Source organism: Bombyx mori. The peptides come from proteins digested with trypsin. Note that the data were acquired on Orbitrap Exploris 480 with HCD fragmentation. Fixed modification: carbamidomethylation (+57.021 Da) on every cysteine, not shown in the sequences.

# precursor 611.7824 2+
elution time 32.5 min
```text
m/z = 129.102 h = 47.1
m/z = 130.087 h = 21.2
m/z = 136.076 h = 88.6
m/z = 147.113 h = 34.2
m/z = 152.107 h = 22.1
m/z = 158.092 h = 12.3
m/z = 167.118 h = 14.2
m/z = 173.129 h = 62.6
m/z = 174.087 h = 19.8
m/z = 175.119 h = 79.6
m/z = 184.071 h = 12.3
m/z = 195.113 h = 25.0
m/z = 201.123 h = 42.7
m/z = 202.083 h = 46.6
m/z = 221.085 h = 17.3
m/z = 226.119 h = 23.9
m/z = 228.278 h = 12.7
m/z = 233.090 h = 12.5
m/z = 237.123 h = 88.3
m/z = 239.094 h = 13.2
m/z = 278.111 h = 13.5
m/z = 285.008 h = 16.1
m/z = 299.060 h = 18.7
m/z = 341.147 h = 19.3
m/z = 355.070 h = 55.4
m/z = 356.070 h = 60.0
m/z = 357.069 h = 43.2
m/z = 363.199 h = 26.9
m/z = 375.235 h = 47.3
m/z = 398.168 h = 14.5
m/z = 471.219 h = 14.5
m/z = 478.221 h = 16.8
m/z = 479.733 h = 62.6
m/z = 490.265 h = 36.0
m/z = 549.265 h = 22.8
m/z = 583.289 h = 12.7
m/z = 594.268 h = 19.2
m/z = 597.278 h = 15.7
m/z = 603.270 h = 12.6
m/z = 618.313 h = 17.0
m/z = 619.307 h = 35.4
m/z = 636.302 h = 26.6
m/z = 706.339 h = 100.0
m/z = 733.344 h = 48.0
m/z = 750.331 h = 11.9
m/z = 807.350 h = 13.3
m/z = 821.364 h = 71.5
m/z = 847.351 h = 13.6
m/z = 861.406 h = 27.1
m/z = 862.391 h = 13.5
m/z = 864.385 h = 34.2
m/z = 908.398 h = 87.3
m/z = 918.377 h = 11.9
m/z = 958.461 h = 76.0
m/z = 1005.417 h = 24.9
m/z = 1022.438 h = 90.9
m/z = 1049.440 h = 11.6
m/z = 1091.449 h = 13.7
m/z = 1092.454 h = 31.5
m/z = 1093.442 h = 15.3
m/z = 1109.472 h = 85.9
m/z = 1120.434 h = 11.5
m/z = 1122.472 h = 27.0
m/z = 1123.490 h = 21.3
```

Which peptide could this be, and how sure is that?
LSNSDSEDSLR
Certainty: 0.99

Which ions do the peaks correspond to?
158.092 y1-NH3 | 173.129 a2 | 175.119 y1 | 201.123 b2 | 375.235 y3 | 490.265 y4 | 603.270 prec-NH3++ | 619.307 y5 | 706.339 y6 | 821.364 y7 | 908.398 y8 | 1005.417 y9-NH3 | 1022.438 y9 | 1092.454 y10-NH3 | 1109.472 y10